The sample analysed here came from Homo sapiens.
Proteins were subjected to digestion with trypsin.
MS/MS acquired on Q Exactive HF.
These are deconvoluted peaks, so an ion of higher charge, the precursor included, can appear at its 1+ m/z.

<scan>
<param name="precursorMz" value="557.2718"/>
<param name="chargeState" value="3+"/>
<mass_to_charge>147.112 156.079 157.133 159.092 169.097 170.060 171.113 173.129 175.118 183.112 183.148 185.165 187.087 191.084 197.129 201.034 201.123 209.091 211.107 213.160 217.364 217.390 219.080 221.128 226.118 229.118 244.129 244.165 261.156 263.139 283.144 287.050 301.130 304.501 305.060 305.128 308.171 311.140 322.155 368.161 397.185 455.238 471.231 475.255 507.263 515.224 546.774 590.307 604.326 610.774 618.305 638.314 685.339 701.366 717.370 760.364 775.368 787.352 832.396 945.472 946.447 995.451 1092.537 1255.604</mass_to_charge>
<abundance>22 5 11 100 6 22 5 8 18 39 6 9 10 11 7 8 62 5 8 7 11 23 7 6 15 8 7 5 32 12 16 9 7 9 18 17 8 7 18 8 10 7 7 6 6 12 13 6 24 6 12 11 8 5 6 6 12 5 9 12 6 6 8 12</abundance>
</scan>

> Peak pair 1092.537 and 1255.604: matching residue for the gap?
The observed gap, 163.067, agrees with the residue mass of tyrosine (Y), 163.063.

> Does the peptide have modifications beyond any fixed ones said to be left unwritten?
None to report.

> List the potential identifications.
EVWYFGLHYVDNK (confidence 99%)

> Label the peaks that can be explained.
147.112: y1
261.156: y2
475.255: y4
638.314: y5
775.368: y6
945.472: y8
1092.537: y9
546.774: y9^2+
1255.604: y10
229.118: b2
244.129: y2-17
211.107: b2-18
397.185: b3-18
201.123: a2
308.171: int(GLH)
368.161: int(YFG)
455.238: int(FGLH)
471.231: int(GLHY)
515.224: int(HYVD)
159.092: Imm-W

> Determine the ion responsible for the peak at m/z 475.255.
The ion observed at m/z 475.255 is y4. It represents the last 4 residues (VDNK), charge 1+.

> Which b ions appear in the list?
b2.